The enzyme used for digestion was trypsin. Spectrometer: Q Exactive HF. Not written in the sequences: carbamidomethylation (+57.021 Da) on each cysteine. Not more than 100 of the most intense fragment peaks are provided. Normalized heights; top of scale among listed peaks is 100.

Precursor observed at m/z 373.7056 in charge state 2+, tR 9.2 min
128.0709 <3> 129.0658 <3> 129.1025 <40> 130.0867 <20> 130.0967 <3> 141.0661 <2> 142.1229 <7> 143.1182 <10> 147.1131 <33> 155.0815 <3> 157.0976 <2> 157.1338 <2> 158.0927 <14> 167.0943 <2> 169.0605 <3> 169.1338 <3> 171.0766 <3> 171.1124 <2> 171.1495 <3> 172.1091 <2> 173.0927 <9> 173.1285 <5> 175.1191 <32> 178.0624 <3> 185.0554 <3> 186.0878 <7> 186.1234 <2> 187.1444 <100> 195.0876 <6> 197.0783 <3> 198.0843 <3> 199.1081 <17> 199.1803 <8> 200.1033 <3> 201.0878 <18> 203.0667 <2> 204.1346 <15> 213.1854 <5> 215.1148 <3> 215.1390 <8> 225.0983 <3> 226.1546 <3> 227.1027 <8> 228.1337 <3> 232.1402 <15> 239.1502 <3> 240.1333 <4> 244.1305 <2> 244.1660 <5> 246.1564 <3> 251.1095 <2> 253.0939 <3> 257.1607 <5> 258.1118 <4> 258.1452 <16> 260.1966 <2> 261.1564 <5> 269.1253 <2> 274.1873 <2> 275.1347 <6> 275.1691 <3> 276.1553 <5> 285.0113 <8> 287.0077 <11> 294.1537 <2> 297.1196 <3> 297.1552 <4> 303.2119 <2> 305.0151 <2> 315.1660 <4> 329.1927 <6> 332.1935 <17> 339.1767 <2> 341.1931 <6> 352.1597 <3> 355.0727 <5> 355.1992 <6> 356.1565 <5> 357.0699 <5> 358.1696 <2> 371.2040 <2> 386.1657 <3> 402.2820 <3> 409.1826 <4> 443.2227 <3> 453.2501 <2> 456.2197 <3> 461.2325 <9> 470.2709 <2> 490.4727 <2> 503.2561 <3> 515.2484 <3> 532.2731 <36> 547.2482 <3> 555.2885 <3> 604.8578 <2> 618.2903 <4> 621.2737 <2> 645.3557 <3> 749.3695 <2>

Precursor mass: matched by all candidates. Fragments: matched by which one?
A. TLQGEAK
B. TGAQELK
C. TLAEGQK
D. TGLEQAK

TLAEGQK, candidate C. In terms of matched b and y ions, the counts are 4 for A, 4 for B, 7 for C and 2 for D.

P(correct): 99%
Peak identities: 147.1131 (y1), 275.1691 (y2), 332.1935 (y3), 461.2325 (y4), 532.2731 (y5), 645.3557 (y6), 215.1390 (b2), 129.1025 (y1-H2O), 130.0867 (y1-NH3), 257.1607 (y2-H2O), 258.1452 (y2-NH3), 315.1660 (y3-NH3), 443.2227 (y4-H2O), 515.2484 (y5-NH3), 187.1444 (a2), 386.1657 (internal-AEGQ)